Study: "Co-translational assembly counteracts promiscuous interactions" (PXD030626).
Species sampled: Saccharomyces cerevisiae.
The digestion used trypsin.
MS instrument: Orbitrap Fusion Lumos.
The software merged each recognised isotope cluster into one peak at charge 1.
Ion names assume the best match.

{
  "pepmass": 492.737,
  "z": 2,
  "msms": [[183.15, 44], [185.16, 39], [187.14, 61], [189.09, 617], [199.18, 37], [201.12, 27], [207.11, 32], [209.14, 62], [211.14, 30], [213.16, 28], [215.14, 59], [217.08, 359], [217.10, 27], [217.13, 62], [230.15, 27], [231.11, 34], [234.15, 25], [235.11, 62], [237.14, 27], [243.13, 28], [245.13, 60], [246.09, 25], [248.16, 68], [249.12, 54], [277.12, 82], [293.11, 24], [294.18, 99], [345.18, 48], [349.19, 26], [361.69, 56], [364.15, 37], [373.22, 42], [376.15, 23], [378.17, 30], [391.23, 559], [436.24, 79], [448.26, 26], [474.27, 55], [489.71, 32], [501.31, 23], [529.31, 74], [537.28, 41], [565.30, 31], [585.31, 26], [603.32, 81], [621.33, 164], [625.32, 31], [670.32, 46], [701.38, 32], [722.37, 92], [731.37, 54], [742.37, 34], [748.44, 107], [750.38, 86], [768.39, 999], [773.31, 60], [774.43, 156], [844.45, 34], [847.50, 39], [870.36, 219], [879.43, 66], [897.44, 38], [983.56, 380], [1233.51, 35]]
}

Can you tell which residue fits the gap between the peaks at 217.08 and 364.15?
Spacing 147.07 -> phenylalanine (F), residue mass 147.07.

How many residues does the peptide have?
It has 8 residues.

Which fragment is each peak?
y2 at 294.18, y3 at 391.23, y5 at 621.33, y6 at 768.39, y7 at 897.44, b2 at 217.08, b3 at 364.15, y3-H2O at 373.22, y4-H2O at 474.27, y5-H2O at 603.32, y6-H2O at 750.38, y7-H2O at 879.43, a2 at 189.09, internal PF-CO at 217.13, internal PF at 245.13, internal EF-CO at 249.12, internal EF at 277.12, internal FET at 378.17

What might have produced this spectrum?
SEFETPFK (firm)

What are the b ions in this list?
b2 and b3.

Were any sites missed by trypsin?
Zero.